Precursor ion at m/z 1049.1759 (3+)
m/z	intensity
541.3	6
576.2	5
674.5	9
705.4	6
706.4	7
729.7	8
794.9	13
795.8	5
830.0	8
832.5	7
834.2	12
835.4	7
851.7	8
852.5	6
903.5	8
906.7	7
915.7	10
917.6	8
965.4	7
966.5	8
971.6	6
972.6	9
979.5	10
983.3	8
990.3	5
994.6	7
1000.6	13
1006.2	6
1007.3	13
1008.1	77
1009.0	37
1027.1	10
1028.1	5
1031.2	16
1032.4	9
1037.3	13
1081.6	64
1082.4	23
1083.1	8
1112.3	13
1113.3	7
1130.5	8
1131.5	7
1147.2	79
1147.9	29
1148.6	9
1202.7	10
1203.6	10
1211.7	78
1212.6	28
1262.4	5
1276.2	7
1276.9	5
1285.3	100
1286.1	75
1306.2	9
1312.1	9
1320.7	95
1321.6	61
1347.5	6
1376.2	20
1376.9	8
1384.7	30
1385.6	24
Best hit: AGTFQAFEMFGQQLLQSGHYASVEIQEK isolated at M+1
Chance of being right: 90%
Modifications: none | Monoisotopic mass: 3143.5022 Da | Matched intensity: 57% | Cleavages seen: 15 of 27 | Protein's organism: Bemisia tabaci
Ions assigned: [(832.5, "y7+"), (903.5, "y8+"), (1203.6, "y10+"), (1347.5, "y12+"), (674.5, "y12++"), (794.9, "y14++"), (915.7, "y16++"), (979.5, "y17++"), (1008.1, "y18++"), (1081.6, "y19++"), (1147.2, "y20++"), (1211.7, "y21++"), (1285.3, "y22++"), (1320.7, "y23++"), (1384.7, "y24++"), (972.6, "y25+++"), (576.2, "b6+"), (983.3, "b9+"), (1130.5, "b10+"), (971.6, "b18++"), (1202.7, "y21-H2O++"), (1276.2, "y22-H2O++"), (705.4, "b7-H2O+"), (706.4, "b7-NH3+"), (965.4, "b9-H2O+"), (1031.2, "b19-H2O++"), (1131.5, "b10+ 13C")]

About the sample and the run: Sample from Bemisia tabaci. Sample conditions: material: whole adult insects; medium: cotton seedlings. Proteolysis was carried out with trypsin. Instrument of acquisition: LTQ Orbitrap Velos. Fragment m/z values are accurate only to about 0.5.